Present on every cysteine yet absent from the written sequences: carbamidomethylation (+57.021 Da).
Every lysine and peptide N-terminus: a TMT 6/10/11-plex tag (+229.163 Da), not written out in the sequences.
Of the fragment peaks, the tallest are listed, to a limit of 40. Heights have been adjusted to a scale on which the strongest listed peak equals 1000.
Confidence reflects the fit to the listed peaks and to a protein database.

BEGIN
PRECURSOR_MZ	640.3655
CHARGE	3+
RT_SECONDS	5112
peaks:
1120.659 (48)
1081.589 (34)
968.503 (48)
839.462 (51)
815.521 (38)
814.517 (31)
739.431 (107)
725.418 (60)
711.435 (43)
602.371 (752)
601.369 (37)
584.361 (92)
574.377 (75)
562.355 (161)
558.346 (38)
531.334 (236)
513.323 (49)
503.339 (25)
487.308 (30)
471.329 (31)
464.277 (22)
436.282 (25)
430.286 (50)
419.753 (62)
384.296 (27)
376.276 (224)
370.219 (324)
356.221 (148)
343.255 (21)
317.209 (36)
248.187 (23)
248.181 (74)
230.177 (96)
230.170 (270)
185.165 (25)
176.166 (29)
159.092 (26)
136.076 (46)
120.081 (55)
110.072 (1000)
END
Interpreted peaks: immonium H (110.072), b4+ (602.371), b5++ (370.219), tag ion (230.170), b3+ (531.334), y1+ (376.276), y2+ (562.355), b5+ (739.431), b4-H2O+ (584.361), a4+ (574.377), b6++ (419.753), y3+ (725.418), y4+ (839.462), b2+ (430.286), b3-H2O+ (513.323), y5+ (968.503), immonium Y (136.076), a5+ (711.435), y6+ (1081.589), immonium W (159.092), a3+ (503.339)
Peptide candidates:
1. SLTAHVIENYWK	almost certain, 99%
Elemental formula: C84[13C]8H141N19[15N]2O23
Explained intensity: 82%
Bond coverage: 10 of 11
From protein: Serine/threonine-protein phosphatase 4 regulatory subunit 3A (PPP4R3A, Q6IN85)
Protein's organism: Homo sapiens
Neutral mass: 1918.075 Da

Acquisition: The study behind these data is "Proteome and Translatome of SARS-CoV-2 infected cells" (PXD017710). The sample was prepared from Homo sapiens. Conditions of this sample: run type: fraction series; material: cells; fraction: 8. Digestion protease: trypsin. Instrument and fragmentation method: Q Exactive HF, HCD.